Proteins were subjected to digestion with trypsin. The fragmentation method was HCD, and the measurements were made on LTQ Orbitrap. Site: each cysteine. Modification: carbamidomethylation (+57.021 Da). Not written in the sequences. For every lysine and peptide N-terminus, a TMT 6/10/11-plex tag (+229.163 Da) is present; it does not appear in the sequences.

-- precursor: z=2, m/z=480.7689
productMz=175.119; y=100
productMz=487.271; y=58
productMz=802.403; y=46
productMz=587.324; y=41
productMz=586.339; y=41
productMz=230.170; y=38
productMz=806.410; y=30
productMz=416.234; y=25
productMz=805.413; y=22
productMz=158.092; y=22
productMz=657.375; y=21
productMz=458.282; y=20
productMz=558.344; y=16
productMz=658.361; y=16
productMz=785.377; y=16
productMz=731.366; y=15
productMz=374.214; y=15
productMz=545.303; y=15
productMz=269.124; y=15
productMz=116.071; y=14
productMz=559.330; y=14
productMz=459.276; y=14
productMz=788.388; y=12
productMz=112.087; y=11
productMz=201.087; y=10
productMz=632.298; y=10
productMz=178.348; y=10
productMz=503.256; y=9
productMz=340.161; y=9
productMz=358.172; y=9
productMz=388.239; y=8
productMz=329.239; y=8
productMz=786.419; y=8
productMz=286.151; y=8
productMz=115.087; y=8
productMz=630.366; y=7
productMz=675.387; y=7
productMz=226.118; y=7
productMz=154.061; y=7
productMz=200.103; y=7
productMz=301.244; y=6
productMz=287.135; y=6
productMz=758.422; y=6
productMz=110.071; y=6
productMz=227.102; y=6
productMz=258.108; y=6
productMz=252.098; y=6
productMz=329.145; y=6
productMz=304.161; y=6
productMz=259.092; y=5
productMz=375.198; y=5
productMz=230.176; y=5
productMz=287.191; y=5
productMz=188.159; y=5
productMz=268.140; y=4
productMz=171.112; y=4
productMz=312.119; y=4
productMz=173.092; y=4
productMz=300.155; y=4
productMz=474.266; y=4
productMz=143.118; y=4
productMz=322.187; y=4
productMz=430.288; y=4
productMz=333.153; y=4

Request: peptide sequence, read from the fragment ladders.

For the precursor at m/z 480.7689 in charge state 2+, the neutral mass is 959.523 Da.

y-ion series, C-terminus onward, starting at 19.018 (water plus a proton):
y1 175.119: +156.101 = R
y2 304.161: +129.042 = E
y3 375.198: +71.037 = A
y4 474.266: +99.068 = V
y5 545.303: +71.037 = A
MH+ minus the last y ion: 415.23 = maybe W, or A + D, or E + G, after taking off the terminal +229.16; order not shown

b series, read from the N-terminus, starting from a proton (1.007):
b1 287.191: +286.184 = G with the terminal +229.16
b2 416.234: +129.043 = E
b3 487.271: +71.037 = A
b4 586.339: +99.068 = V
b5 657.375: +71.036 = A
b6 786.419: +129.044 = E
The gap from the last b ion to the whole peptide (MH+, less water) is 156.10, which corresponds to R

Peptide matched to the spectrum: GEAVAER, computed mass 959.524 Da.

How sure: 99%
Identified fragments:
* 112.087 = imm(R-17)
* 143.118 = int. AV-28
* 158.092 = y1-17
* 171.112 = int. AV
* 173.092 = int. EA-28
* 175.119 = y1
* 201.087 = int. EA
* 230.170 = intact tag
* 286.151 = y2-18
* 287.135 = y2-17
* 287.191 = b1
* 300.155 = int. EAV
* 304.161 = y2
* 358.172 = y3-17
* 375.198 = y3
* 388.239 = a2
* 416.234 = b2
* 459.276 = a3
* 474.266 = y4
* 487.271 = b3
* 545.303 = y5
* 558.344 = a4
* 586.339 = b4
* 657.375 = b5
* 758.422 = a6
* 786.419 = b6